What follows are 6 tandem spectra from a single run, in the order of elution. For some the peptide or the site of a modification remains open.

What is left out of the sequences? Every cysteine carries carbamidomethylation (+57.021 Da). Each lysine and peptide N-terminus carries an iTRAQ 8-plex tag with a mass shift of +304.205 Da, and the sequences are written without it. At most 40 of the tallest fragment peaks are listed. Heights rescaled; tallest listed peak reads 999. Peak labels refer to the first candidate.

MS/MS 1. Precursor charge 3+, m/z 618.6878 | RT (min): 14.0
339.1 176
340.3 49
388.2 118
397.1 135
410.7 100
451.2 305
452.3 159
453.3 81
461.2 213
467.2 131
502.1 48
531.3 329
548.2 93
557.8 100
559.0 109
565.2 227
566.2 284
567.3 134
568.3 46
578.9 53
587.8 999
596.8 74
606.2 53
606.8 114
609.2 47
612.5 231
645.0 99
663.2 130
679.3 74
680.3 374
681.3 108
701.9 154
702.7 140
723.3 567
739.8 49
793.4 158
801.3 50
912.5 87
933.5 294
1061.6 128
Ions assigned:
451.2: y1+ +K
565.2: y2+ +N
680.3: y3+ +N[Deamidated]
793.4: y4+ +L
397.1: y4++
461.2: y5++ +Q
723.3: b4+
410.7: b5++ +P
933.5: b6+ +I
467.2: b6++
1061.6: b7+ +Q
531.3: b7++
587.8: b8++ +L
548.2: y2-NH3+
663.2: y3-NH3+
578.9: b8-H2O++
566.2: y7++ or a3+
What it could be:
  STTEPIQLN[Deamidated]NK 0.80
  STTEPIQLNN[Deamidated]K 0.20
These differ only in where the modification sits.

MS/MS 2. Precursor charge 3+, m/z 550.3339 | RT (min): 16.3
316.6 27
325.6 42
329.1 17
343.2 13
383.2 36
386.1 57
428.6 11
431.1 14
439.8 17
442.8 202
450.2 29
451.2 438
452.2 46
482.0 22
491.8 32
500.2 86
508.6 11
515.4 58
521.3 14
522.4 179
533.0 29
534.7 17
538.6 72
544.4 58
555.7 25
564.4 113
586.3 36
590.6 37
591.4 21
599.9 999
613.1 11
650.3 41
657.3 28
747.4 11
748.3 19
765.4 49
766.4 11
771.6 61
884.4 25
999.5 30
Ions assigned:
451.2: y1+ +K
522.4: y2+ +A
650.3: y3+ +Q
325.6: y3++
765.4: y4+ +D
383.2: y4++
515.4: b2+ +PI
586.3: b3+ +A
657.3: b4+ +A
386.1: b5++ +N
884.4: b6+ +L
442.8: b6++
999.5: b7+ +D
500.2: b7++
564.4: b8++ +Q
599.9: b9++ +A
452.2: y1+ 13C
766.4: y4+ 13C
What it could be:
  PIAANLDQAK 0.99
Calculated mass: 1647.9769 Da

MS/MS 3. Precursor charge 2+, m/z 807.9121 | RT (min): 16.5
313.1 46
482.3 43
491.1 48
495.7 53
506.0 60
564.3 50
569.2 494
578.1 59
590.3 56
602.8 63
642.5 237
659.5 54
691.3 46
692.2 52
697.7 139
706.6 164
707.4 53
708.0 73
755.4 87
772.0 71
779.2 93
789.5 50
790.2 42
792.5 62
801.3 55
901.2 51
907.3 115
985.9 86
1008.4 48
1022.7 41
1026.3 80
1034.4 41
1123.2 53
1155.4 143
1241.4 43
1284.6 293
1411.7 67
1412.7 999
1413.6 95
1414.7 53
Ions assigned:
708.0: y6+
491.1: b2+ +SV
590.3: b3+ +V
907.3: b6+ +STE
1008.4: b7+ +T
1155.4: b8+ +F
1284.6: b9+ +E
1412.7: b10+ +Q
313.1: y3-H2O+
691.3: y6-NH3+
1413.6: b10+ 13C
What it could be:
  SVVSTETFEQPS 0.99
Calculated mass: 1613.8091 Da
Termini: one end was not made by the enzyme

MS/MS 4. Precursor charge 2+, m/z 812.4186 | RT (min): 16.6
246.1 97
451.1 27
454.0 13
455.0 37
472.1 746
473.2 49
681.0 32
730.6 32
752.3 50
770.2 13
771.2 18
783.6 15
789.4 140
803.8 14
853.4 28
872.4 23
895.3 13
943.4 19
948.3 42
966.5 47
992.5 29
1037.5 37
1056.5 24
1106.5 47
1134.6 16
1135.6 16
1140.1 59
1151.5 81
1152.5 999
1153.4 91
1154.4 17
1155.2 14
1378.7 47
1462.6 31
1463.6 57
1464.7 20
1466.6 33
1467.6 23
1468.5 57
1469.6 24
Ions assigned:
246.1: y2+ +AR
472.1: y4+ +PE
872.4: y8+
943.4: y9+ +A
752.3: b4+
853.4: b5+ +T
966.5: b6+ +I
1037.5: b7+ +A
1152.5: b8+ +D
1378.7: b10+ +PE
948.3: b6-H2O+
1134.6: b8-H2O+
1135.6: b8-NH3+
473.2: y4+ 13C
1153.4: b8+ 13C
What it could be:
  N[Deamidated]NFATIADPEAR 0.65
  NN[Deamidated]FATIADPEAR 0.35
These differ only in where the modification sits.

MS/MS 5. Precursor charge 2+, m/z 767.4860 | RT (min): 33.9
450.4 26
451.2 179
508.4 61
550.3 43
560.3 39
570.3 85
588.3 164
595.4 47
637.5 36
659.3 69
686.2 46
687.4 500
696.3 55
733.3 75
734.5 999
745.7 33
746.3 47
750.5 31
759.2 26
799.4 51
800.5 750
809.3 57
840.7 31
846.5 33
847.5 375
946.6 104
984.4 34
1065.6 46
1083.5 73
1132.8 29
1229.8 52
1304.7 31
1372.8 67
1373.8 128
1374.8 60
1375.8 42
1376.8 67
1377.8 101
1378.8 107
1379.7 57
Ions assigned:
451.2: y1+ +K
550.3: y2+ +V
637.5: y3+ +S
734.5: y4+ +P
847.5: y5+ +L
946.6: y6+ +V
1132.8: y7+ +W
588.3: b2+ +PW
687.4: b3+ +V
800.5: b4+ +L
1083.5: b7+ +PSV
570.3: b2-H2O+
1065.6: b7-H2O+
560.3: a2+
What it could be:
  PWVLPSVK 0.99
Calculated mass: 1532.9540 Da

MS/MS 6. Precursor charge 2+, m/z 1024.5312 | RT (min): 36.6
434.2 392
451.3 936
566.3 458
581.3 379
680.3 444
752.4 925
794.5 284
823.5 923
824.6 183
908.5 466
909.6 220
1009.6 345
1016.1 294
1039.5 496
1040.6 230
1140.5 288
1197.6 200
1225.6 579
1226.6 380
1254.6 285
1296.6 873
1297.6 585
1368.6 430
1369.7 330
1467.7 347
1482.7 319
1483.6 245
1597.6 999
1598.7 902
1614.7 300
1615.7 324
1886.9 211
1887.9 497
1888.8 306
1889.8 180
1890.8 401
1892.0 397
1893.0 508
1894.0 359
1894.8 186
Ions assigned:
451.3: y1+ +K
566.3: y2+ +D
752.4: y3+ +W
823.5: y4+ +A
1009.6: y5+ +W
1140.5: y6+ +M
1254.6: y7+ +N
1368.6: y8+ +N
1467.7: y9+ +V
1614.7: y10+ +F
434.2: b1+ +E
581.3: b2+ +F
680.3: b3+ +V
794.5: b4+ +N
908.5: b5+ +N
1039.5: b6+ +M
1225.6: b7+ +W
1296.6: b8+ +A
1482.7: b9+ +W
1597.6: b10+ +D
1197.6: a7+
824.6: y4+ 13C
909.6: b5+ 13C
1040.6: b6+ 13C
1226.6: b7+ 13C
1297.6: b8+ 13C
1369.7: y8+ 13C
1483.6: b9+ 13C
1598.7: b10+ 13C
1615.7: y10+ 13C
What it could be:
  EFVNNMWAWDK 0.99
Calculated mass: 2047.0447 Da

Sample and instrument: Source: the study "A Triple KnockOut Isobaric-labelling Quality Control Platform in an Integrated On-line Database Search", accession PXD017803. organism=Saccharomyces cerevisiae. Protein digestion was performed with trypsin. Frag. method: CID. Fragment tolerance: 0.5 m/z.